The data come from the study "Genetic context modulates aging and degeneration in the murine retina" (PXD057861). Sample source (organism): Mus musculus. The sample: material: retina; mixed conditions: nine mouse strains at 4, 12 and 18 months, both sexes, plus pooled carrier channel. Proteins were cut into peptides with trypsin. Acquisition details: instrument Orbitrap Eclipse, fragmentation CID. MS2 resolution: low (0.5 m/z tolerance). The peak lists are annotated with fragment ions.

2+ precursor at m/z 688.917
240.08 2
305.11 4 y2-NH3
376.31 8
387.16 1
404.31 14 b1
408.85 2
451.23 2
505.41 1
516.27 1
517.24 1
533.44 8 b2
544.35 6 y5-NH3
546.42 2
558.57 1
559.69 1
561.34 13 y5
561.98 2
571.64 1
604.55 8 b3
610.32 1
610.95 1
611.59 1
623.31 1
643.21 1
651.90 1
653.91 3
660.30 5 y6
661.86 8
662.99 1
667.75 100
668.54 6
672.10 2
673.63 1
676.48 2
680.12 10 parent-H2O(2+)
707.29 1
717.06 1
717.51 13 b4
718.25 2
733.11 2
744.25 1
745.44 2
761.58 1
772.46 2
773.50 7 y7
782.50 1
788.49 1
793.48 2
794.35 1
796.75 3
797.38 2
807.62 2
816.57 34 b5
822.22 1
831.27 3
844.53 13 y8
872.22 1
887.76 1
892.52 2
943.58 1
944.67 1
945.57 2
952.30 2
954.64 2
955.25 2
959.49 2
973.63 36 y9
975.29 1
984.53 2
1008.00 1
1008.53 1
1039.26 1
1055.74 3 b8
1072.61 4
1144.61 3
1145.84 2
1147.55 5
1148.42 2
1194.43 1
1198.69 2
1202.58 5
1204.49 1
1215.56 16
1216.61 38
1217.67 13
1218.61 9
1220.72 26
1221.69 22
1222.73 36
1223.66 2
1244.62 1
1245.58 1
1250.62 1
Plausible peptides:
#1 (tmtpro)-VEALVPAAFR, very strong
Formula: C58[13C]7H106N14[15N]2O16 | Explained intensity: 30% | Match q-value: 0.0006 | Source protein: Lactamase, beta-like 1 (Lactbl1, S4R213) | Species: Mus musculus | Order not shown by the fragments: P6-A8, F9-R10